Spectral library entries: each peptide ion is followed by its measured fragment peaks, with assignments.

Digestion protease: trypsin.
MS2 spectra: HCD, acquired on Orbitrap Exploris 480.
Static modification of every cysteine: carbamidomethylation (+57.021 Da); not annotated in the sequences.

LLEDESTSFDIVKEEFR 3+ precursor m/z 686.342
mz[199.18]=1.000 "a2+";
mz[677.42]=0.834;
mz[668.41]=0.659;
mz[120.08]=0.634 "F immonium";
mz[140.12]=0.449;
mz[431.08]=0.416;
mz[361.02]=0.371;
mz[227.17]=0.359 "b2+";
mz[136.07]=0.346;
mz[357.06]=0.315;
mz[676.91]=0.314;
mz[556.31]=0.282;
mz[359.02]=0.260;
mz[729.36]=0.259 "y12++";
mz[1035.55]=0.256 "y8+";
mz[129.10]=0.232;
mz[1270.65]=0.221;
mz[851.89]=0.209;
mz[681.09]=0.204;
mz[1269.62]=0.201 "y10+";
mz[807.43]=0.195 "y6+";
mz[355.06]=0.193;
mz[680.74]=0.191;
mz[668.91]=0.189;
mz[655.38]=0.186;
mz[580.27]=0.183 "y4+";
mz[708.36]=0.182 "y5+";
mz[1182.60]=0.172 "y9+";
mz[215.14]=0.165;
mz[457.24]=0.164;
mz[916.42]=0.158;
mz[147.11]=0.156;
mz[920.52]=0.154 "y7+";
mz[667.92]=0.153;
mz[915.93]=0.143 "y15++";
mz[245.07]=0.141;
mz[175.12]=0.141 "y1+";
mz[680.06]=0.137;
mz[258.10]=0.132;
mz[972.43]=0.129;
mz[217.08]=0.129;
mz[430.08]=0.123;
mz[243.13]=0.123;
mz[451.23]=0.123 "y3+";
mz[652.73]=0.122;
mz[557.33]=0.121;
mz[429.08]=0.120;
mz[635.32]=0.117 "y10++";
mz[609.88]=0.115;
mz[965.37]=0.111;
mz[241.09]=0.109;
mz[244.16]=0.108;
mz[133.04]=0.103;
mz[625.89]=0.099;
mz[886.43]=0.096;
mz[198.60]=0.095;
mz[239.09]=0.094;
mz[227.06]=0.089;
mz[130.08]=0.089;
mz[229.30]=0.087;
mz[322.18]=0.087 "y2+";
mz[201.12]=0.083;
mz[183.11]=0.080
Conf.: 99%

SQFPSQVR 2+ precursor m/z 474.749
mz[586.32]=1.000 "y5+";
mz[216.10]=0.750 "b2+";
mz[733.39]=0.566 "y6+";
mz[181.06]=0.173;
mz[293.66]=0.142 "y5++";
mz[175.12]=0.119 "y1+";
mz[120.08]=0.097 "F immonium";
mz[199.07]=0.094 "b2-NH3+";
mz[489.27]=0.093 "y4+";
mz[129.10]=0.088;
mz[569.30]=0.067 "y5-NH3+";
mz[492.84]=0.065;
mz[454.46]=0.055;
mz[188.10]=0.049 "a2+";
mz[716.37]=0.048;
mz[844.42]=0.047 "y7-NH3+";
mz[363.16]=0.043 "b3+";
mz[136.07]=0.043;
mz[369.07]=0.037;
mz[568.31]=0.036 "y5-H2O+";
mz[147.11]=0.035;
mz[173.13]=0.034;
mz[367.20]=0.031 "y6++";
mz[452.76]=0.031;
mz[244.16]=0.030;
mz[359.02]=0.028;
mz[510.85]=0.027;
mz[164.03]=0.027;
mz[313.15]=0.026 "internal-PSQ";
mz[140.12]=0.025;
mz[295.14]=0.025 "internal-PSQ-H2O";
mz[185.16]=0.025;
mz[130.08]=0.025;
mz[171.07]=0.025;
mz[456.88]=0.025;
mz[198.08]=0.025 "b2-H2O+";
mz[223.06]=0.024;
mz[414.28]=0.023;
mz[335.11]=0.023;
mz[438.87]=0.021;
mz[559.29]=0.021;
mz[274.19]=0.021 "y2+";
mz[412.21]=0.021;
mz[454.66]=0.021;
mz[143.12]=0.020;
mz[460.21]=0.019 "b4+";
mz[715.38]=0.018 "y6-H2O+";
mz[245.12]=0.017 "internal-FP";
mz[318.14]=0.017;
mz[387.08]=0.017;
mz[472.24]=0.016 "y4-NH3+";
mz[457.27]=0.016;
mz[283.14]=0.016;
mz[234.14]=0.015;
mz[402.24]=0.015 "y3+";
mz[457.12]=0.015;
mz[217.13]=0.015 "internal-FP-CO";
mz[376.93]=0.014;
mz[240.13]=0.013;
mz[170.09]=0.012;
mz[384.91]=0.012;
mz[391.23]=0.012;
mz[358.92]=0.011;
mz[183.15]=0.011
Conf.: 99%

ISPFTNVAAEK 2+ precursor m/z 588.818
mz[570.36]=1.000;
mz[485.31]=0.314;
mz[732.38]=0.204 "y7+";
mz[400.25]=0.196;
mz[488.75]=0.178 "y9++";
mz[315.20]=0.173;
mz[217.13]=0.135;
mz[879.44]=0.124 "y8+";
mz[503.32]=0.116;
mz[230.15]=0.093;
mz[145.10]=0.073;
mz[249.16]=0.072;
mz[173.13]=0.072 "a2+";
mz[479.75]=0.065 "y9-H2O++";
mz[138.09]=0.057;
mz[245.13]=0.057;
mz[223.14]=0.057;
mz[976.49]=0.052 "y9+";
mz[195.11]=0.048;
mz[201.12]=0.047 "b2+";
mz[977.50]=0.044;
mz[631.33]=0.042 "y6+";
mz[120.08]=0.039 "F immonium";
mz[164.10]=0.039;
mz[248.16]=0.039;
mz[289.19]=0.039;
mz[129.10]=0.037 "y1-H2O+";
mz[418.22]=0.033 "y4+";
mz[347.19]=0.029 "y3+";
mz[204.14]=0.027;
mz[460.22]=0.027 "internal-PFTN";
mz[258.14]=0.026 "y2-H2O+";
mz[240.13]=0.021;
mz[346.17]=0.019 "internal-PFT";
mz[517.29]=0.018 "y5+";
mz[559.28]=0.017 "internal-PFTNV";
mz[861.45]=0.017 "y8-H2O+";
mz[805.38]=0.017;
mz[276.15]=0.016 "y2+";
mz[1063.52]=0.016 "y10+";
mz[630.32]=0.015;
mz[154.08]=0.015;
mz[140.12]=0.015;
mz[169.09]=0.014;
mz[334.21]=0.014;
mz[734.35]=0.014;
mz[315.16]=0.014 "internal-TNV";
mz[532.28]=0.013;
mz[1064.55]=0.013;
mz[830.39]=0.013;
mz[163.11]=0.013;
mz[157.10]=0.013;
mz[136.07]=0.012;
mz[146.15]=0.011;
mz[275.17]=0.011;
mz[124.14]=0.011
Conf.: 99%

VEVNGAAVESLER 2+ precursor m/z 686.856
mz[229.12]=1.000 "b2+";
mz[136.07]=0.998;
mz[201.12]=0.605 "a2+";
mz[1045.51]=0.545 "y10+";
mz[931.48]=0.528 "y9+";
mz[140.12]=0.487;
mz[803.42]=0.471 "y7+";
mz[244.16]=0.471;
mz[1144.58]=0.340 "y11+";
mz[669.41]=0.314;
mz[361.02]=0.308;
mz[147.11]=0.277;
mz[137.09]=0.274;
mz[129.10]=0.270;
mz[732.38]=0.257 "y6+";
mz[668.42]=0.244;
mz[633.31]=0.209 "y5+";
mz[874.46]=0.182 "y8+";
mz[360.02]=0.175;
mz[432.08]=0.167;
mz[993.45]=0.162;
mz[140.07]=0.158;
mz[135.08]=0.151;
mz[1028.47]=0.147;
mz[1127.54]=0.147 "y11-NH3+";
mz[214.12]=0.146;
mz[321.12]=0.145;
mz[175.12]=0.144 "y1+";
mz[431.08]=0.142;
mz[371.08]=0.138;
mz[357.06]=0.135;
mz[356.07]=0.129;
mz[359.02]=0.129;
mz[243.10]=0.129;
mz[120.08]=0.124;
mz[512.49]=0.123;
mz[171.11]=0.122;
mz[232.32]=0.121;
mz[328.20]=0.119;
mz[226.15]=0.116;
mz[154.99]=0.114;
mz[1085.31]=0.113;
mz[362.02]=0.110;
mz[425.19]=0.102;
mz[133.04]=0.100
Conf.: 99%